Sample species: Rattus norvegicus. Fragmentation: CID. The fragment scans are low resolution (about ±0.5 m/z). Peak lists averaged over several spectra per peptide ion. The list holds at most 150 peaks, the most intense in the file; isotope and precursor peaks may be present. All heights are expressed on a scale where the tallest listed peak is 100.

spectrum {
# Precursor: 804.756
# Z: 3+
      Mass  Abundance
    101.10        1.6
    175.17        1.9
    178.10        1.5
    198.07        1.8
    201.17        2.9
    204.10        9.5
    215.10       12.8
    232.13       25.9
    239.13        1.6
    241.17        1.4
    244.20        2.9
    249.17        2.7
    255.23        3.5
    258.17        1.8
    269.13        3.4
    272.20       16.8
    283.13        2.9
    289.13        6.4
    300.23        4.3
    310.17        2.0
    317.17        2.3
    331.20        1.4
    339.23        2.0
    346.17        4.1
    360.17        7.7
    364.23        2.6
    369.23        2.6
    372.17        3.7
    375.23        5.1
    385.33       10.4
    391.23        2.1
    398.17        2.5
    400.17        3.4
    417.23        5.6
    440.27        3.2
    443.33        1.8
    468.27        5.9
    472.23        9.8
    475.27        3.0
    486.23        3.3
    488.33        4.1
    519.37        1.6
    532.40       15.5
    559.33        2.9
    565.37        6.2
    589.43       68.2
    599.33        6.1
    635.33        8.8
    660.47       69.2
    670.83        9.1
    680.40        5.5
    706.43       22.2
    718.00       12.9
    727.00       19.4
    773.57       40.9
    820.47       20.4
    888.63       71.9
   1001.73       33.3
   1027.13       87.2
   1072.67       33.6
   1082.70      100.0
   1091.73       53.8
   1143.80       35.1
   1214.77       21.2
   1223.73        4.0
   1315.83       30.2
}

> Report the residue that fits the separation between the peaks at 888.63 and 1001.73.
Observed difference: 113.10. Matching residue: leucine or isoleucine (L/I). Residue mass: 113.08.

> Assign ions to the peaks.
y1+ +R 175.17 | y2+ +P 272.20 | y3+ +L 385.33 | y4+ +F 532.40 | y5+ +G 589.43 | y6+ +A 660.47 | y7+ +I 773.57 | y8+ +D 888.63 | y9+ +L 1001.73 | y10+ +A 1072.67 | y11+ +A 1143.80 | y12+ +A 1214.77 | y13+ +T 1315.83 | y14++ +H 727.00 | y20++ 1027.13 | b2+ +AC[Carbamidomethyl] 232.13 | b3+ +Q 360.17 | b4+ +G 417.23 | b6+ +MS 635.33 | b13++ 670.83 | b14++ +A 706.43 | b16++ +LD 820.47 | y2-NH3+ 255.23 | y14-H2O++ 718.00 | b2-NH3+ 215.10 | b4-NH3+ 400.17 | a2+ 204.10

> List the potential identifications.
AC[Carbamidomethyl]QGMSVIIHTAAALDIAGFLPR (confidence 0.99)

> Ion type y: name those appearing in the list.
y1, y2, y3, y4, y5, y6, y7, y8, y9, y10, y11, y12, y13, y14 and y20.

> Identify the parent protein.
NADPH-dependent 3-keto-steroid reductase Hsd3b5 (Hsd3b5, P27364), residues 72 to 94.